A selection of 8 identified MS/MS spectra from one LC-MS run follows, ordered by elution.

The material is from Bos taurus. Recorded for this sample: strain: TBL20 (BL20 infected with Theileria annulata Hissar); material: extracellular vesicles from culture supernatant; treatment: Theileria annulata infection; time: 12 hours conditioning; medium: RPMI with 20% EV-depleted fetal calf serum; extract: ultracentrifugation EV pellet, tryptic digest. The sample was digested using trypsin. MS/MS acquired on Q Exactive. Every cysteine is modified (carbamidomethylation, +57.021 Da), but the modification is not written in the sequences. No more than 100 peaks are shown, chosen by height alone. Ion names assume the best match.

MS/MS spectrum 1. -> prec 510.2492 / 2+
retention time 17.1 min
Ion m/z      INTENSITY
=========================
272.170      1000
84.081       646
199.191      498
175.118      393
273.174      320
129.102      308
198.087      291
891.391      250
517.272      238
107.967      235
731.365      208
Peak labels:
* 175.118 = y_1
* 517.272 = y_5
* 731.365 = y_7
* 891.391 = y_8
* 84.081 = Imm-K-NH3
Proposed sequence: KCVDAVGDR
Probability correct: 0.99
Mods: only the fixed ones | Molecular formula: C40H70N14O15S | Theoretical neutral mass: 1018.4866 Da | Precursor mass error: -2.7 ppm | Neutral mass: 1018.484 Da

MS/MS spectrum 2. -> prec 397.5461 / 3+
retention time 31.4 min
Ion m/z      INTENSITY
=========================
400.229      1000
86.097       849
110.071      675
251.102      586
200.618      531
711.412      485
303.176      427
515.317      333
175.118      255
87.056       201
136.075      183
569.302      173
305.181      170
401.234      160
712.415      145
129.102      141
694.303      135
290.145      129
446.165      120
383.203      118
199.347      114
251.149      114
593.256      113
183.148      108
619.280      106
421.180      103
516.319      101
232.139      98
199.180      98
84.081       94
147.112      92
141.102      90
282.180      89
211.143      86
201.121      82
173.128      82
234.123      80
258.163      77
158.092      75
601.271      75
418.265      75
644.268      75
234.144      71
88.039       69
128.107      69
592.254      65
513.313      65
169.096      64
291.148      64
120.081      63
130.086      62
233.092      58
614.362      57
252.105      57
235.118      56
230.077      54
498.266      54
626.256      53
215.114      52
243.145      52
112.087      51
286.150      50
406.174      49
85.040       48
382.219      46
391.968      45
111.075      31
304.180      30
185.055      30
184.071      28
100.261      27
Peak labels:
* 175.118 = y_1
* 232.139 = y_2
* 303.176 = y_3
* 400.229 = y_4
* 200.618 = y_4²⁺
* 513.313 = y_5
* 614.362 = y_6
* 711.412 = y_7
* 230.077 = b_2
* 158.092 = y_1-NH3
* 215.114 = y_2-NH3
* 286.150 = y_3-NH3
* 382.219 = y_4-H2O
* 383.203 = y_4-NH3
* 87.056 = a_1
* 141.102 = internal PA-CO
* 169.096 = internal PA
* 183.148 = internal LP-CO
* 211.143 = internal LP
* 235.118 = internal HP
* 251.149 = internal LH
* 282.180 = internal LPA
* 86.097 = Imm-L/I
* 88.039 = Imm-D
* 110.071 = Imm-H
* 112.087 = Imm-R-NH3
* 111.075 = Imm-H isotope
* 201.121 = y_4²⁺ isotope
* 304.180 = y_3 isotope
* 401.234 = y_4 isotope
* 712.415 = y_7 isotope
Proposed sequence: NDLHPTLPAGR
Probability correct: 0.99
Mods: none | Molecular formula: C51H83N17O16 | Theoretical neutral mass: 1189.6204 Da | Precursor mass error: -3.3 ppm | Neutral mass: 1189.616 Da

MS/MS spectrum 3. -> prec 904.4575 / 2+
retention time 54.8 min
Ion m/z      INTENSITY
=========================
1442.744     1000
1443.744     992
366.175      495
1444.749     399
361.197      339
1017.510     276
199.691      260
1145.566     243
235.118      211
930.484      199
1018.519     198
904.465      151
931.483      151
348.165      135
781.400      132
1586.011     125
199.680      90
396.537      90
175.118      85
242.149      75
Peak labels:
* 175.118 = y_1
* 361.197 = y_2
* 930.484 = y_7
* 1017.510 = y_8
* 1145.566 = y_9
* 1442.744 = y_12
* 366.175 = b_3
* 781.400 = y_13-H2O²⁺
* 348.165 = b_3-H2O
* 235.118 = internal HP
* 242.149 = internal LQ
* 931.483 = y_7 isotope
* 1018.519 = y_8 isotope
* 1443.744 = y_12 isotope
* 1444.749 = y_12 2nd isotope
Proposed sequence: VEHPSLQSPIMVEWR
Probability correct: 0.90
Mods: none | Molecular formula: C81H126N22O23S | Theoretical neutral mass: 1806.9087 Da | Precursor mass error: -4.6 ppm | Neutral mass: 1806.900 Da

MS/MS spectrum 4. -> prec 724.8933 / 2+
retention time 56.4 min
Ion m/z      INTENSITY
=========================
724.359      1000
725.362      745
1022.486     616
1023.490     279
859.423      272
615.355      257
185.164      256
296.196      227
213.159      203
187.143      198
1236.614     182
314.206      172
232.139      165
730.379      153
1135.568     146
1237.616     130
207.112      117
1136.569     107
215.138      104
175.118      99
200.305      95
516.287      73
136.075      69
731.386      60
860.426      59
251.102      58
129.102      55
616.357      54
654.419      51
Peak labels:
* 175.118 = y_1
* 516.287 = y_4
* 615.355 = y_5
* 730.379 = y_6
* 859.423 = y_7
* 1022.486 = y_8
* 1135.568 = y_9
* 1236.614 = y_10
* 213.159 = b_2
* 314.206 = b_3
* 296.196 = b_3-H2O
* 185.164 = a_2
* 187.143 = internal LT-CO
* 215.138 = internal LT
* 136.075 = Imm-Y
* 616.357 = y_5 isotope
* 731.386 = y_6 isotope
* 860.426 = y_7 isotope
* 1023.490 = y_8 isotope
* 1136.569 = y_9 isotope
* 1237.616 = y_10 isotope
Proposed sequence: VLTIYEDVNNLR
Probability correct: 0.90
Mods: none | Molecular formula: C64H105N17O21 | Theoretical neutral mass: 1447.7671 Da | Precursor mass error: +3.4 ppm | Neutral mass: 1447.772 Da

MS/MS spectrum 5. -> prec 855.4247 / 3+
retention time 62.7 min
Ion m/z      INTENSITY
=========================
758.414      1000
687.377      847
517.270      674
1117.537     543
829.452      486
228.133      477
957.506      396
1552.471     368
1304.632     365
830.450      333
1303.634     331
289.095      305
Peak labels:
* 517.270 = y_5
* 687.377 = y_7
* 758.414 = y_8
* 829.452 = y_9
* 957.506 = y_10
* 1117.537 = y_11
* 1303.634 = y_13
* 228.133 = b_2
* 289.095 = internal CQ
* 830.450 = y_9 isotope
* 1304.632 = y_13 isotope
Proposed sequence: LNFSTPTSSNIVSVCQAAGLGAVDR
Probability correct: 0.90
Mods: only the fixed ones | Molecular formula: C108H178N32O38S | Theoretical neutral mass: 2563.2701 Da | Precursor mass error: -6.9 ppm | Neutral mass: 2563.252 Da

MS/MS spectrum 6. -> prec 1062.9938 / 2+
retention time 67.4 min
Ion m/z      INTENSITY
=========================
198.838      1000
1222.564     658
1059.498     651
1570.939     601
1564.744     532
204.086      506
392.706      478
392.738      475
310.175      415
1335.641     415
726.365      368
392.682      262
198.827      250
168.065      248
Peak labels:
* 310.175 = y_2
* 726.365 = y_6
* 1059.498 = y_9
* 1222.564 = y_10
* 1335.641 = y_11
* 1564.744 = y_13
Proposed sequence: QMDSVTQLYTMTSSLEYK
Probability correct: 0.90
Mods: none | Molecular formula: C91H145N21O33S2 | Theoretical neutral mass: 2123.9755 Da | Precursor mass error: -1.2 ppm | Neutral mass: 2123.973 Da

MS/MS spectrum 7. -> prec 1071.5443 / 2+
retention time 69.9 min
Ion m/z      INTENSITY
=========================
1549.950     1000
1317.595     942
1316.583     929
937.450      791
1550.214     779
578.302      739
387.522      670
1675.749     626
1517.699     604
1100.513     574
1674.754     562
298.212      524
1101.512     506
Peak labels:
* 578.302 = y_5
* 937.450 = y_8
* 1100.513 = y_9
* 1316.583 = y_11
* 298.212 = b_3
* 1101.512 = y_9 isotope
* 1317.595 = y_11 isotope
Proposed sequence: ILAAVASSISEYPFDFQGAR
Probability correct: 0.90
Mods: none | Molecular formula: C98H148N24O30 | Theoretical neutral mass: 2141.0793 Da | Precursor mass error: -2.5 ppm | Neutral mass: 2141.074 Da

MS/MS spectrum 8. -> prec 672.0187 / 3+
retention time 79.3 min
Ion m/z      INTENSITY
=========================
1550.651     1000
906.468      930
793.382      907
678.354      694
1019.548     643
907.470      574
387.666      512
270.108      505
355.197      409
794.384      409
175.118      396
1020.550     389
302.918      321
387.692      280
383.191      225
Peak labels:
* 175.118 = y_1
* 678.354 = y_5
* 793.382 = y_6
* 906.468 = y_7
* 1019.548 = y_8
* 270.108 = internal PGD
* 383.191 = internal PGDI
* 794.384 = y_6 isotope
* 907.470 = y_7 isotope
* 1020.550 = y_8 isotope
Proposed sequence: EEIQPGDIIIIDQFIDR
Probability correct: 0.90
Mods: none | Molecular formula: C90H144N22O30 | Theoretical neutral mass: 2013.0419 Da | Precursor mass error: -3.8 ppm | Neutral mass: 2013.034 Da